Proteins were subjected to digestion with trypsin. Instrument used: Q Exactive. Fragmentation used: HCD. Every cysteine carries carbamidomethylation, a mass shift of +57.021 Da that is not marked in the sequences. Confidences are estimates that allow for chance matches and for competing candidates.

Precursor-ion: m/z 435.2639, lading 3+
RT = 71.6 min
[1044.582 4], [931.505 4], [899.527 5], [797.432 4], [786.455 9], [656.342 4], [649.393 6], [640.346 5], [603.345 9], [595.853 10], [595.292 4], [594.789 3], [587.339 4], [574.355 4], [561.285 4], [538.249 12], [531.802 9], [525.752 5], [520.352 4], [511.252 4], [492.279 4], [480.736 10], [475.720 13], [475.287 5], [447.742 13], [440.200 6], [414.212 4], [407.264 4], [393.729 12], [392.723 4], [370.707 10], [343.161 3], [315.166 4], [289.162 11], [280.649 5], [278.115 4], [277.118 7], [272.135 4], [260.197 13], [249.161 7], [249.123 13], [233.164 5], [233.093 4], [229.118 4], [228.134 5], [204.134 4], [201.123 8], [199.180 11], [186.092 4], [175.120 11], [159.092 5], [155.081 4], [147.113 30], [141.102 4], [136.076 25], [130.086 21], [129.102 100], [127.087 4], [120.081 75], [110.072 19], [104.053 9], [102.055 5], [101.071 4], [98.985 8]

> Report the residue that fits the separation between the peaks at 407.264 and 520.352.
It works out to 113.088, which fits leucine or isoleucine (L/I) (residue mass 113.084).

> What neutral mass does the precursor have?
The calculation (m/z − 1.00728) × 3 returns 1302.770 Da.

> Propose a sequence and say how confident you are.
IKYLHELFLK (99%)

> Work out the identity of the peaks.
102.055 is imm. E, 110.072 is imm. H, 120.081 is imm. F, 129.102 is y1-H2O, 130.086 is y1-NH3, 136.076 is imm. Y, 147.113 is y1, 204.134 is y3++, 260.197 is y2, 392.723 is b6++, 393.729 is y6++, 407.264 is y3, 414.212 is internal YLH, 520.352 is y4, 531.802 is y8++, 587.339 is y9-NH3++, 595.853 is y9++, 649.393 is y5, 786.455 is y6, 899.527 is y7, 1044.582 is b8

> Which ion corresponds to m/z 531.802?
The m/z 531.802 peak is y8++, meaning the last 8 residues (YLHELFLK), charge 2+.

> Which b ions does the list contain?
b6 and b8.